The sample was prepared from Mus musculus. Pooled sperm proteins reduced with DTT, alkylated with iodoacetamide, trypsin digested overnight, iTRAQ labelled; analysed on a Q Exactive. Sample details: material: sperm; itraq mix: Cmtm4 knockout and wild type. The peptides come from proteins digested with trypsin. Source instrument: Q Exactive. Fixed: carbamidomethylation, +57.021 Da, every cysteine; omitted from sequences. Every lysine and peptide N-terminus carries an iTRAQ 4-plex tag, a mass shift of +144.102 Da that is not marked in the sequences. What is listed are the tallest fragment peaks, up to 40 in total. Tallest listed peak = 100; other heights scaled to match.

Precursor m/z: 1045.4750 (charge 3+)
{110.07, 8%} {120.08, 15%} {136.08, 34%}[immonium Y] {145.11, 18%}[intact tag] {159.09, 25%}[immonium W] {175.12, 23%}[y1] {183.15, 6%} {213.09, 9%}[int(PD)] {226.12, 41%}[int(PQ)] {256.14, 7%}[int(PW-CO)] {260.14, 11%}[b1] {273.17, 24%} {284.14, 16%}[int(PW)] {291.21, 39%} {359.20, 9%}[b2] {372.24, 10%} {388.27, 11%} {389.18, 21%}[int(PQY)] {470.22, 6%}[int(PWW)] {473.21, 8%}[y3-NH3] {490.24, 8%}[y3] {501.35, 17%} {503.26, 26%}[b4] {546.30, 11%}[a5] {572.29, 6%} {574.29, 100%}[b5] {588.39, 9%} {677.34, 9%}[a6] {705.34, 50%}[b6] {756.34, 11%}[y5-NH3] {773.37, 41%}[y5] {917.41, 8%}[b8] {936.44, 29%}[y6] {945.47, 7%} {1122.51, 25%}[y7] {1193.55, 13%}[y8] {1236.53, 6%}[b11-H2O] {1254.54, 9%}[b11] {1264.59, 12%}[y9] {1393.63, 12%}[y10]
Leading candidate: DVSGAMPDSYSPQYVEAAWYPWWER
ID confidence: 99%
Other contenders: none
Mass error: -0.2 ppm; Bonds covered: 15 of 24; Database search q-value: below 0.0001; From protein: Valine--tRNA ligase (Vars1, Q9Z1Q9); Species: Mus musculus; Observed mass: 3133.403 Da; Order not shown by the fragments: S3-G4, P7-D8, S9-S11, P12-V15, P21-W22, W23-E24